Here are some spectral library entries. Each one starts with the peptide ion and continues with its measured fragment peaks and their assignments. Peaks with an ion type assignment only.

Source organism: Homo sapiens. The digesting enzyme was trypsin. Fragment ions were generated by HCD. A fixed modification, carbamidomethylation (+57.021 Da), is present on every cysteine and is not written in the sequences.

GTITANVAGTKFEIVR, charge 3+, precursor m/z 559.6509
254.151 [1000] b3-H2O,
703.898 [808] y13^2+ M+1,
703.397 [797] y13^2+,
949.546 [568] y8,
1020.583 [475] y9,
159.077 [468] b2,
663.388 [431] y5,
652.872 [387] y12^2+,
131.082 [326] a2,
175.119 [302] y1,
287.137 [173] int TAN,
759.936 [164] y14^2+,
373.210 [126] b4,
387.273 [125] y3,
617.356 [123] y11^2+,
516.313 [121] y4,
386.204 [112] int TANV
Conf.: 0.99